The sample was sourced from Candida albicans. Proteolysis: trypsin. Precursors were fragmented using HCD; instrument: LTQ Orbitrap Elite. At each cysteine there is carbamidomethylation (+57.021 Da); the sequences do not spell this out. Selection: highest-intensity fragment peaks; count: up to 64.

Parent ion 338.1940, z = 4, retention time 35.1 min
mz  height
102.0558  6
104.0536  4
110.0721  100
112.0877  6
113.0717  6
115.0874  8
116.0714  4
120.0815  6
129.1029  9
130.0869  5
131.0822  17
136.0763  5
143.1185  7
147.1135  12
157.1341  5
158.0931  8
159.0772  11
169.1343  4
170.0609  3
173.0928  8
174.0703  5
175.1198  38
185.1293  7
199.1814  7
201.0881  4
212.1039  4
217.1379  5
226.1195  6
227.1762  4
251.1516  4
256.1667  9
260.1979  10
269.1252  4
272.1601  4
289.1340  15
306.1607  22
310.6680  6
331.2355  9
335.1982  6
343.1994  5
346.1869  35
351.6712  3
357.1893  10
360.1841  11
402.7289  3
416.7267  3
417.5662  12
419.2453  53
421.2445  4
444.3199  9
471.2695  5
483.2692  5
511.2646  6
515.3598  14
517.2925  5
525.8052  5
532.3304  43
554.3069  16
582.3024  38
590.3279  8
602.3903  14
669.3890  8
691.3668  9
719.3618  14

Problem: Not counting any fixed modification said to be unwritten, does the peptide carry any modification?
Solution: No, there is none to report.

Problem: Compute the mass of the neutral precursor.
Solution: The expression (m/z − 1.00728) × 4 evaluates to 1348.747 Da.

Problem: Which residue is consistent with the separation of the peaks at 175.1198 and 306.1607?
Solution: Peak-to-peak difference 131.0409; matches methionine (M), residue mass 131.0405.

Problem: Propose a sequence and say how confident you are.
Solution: VAERPQHLIMR, 99%

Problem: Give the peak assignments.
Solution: y(1) at 175.1198 | y(2) at 306.1607 | y(3) at 419.2453 | y(4) at 532.3304 | y(5) at 669.3890 | y(5)++ at 335.1982 | y(8)++ at 525.8052 | y(9)++ at 590.3279 | y(10)+++ at 417.5662 | y(1)-NH3 at 158.0931 | y(2)-NH3 at 289.1340 | y(8)-NH3++ at 517.2925 | a(2) at 143.1185 | a(3) at 272.1601 | AE-CO internal at 173.0928 | LI-CO internal at 199.1814 | AE internal at 201.0881 | PQ internal at 226.1195 | LI internal at 227.1762 | HL internal at 251.1516 | AER internal at 357.1893 | ERPQ internal at 511.2646 | immonium E at 102.0558 | immonium M at 104.0536 | immonium H at 110.0721 | immonium R-NH3 at 112.0877
Probable second peptide in the scan: ASALALK, charge 2, m/z 337.22; its peaks: y(1) at 147.1135 | b(2) at 159.0772 | y(2) at 260.1979 | y(3) at 331.2355 | b(4) at 343.1994 | y(4) at 444.3199 | y(5) at 515.3598 | y(6) at 602.3903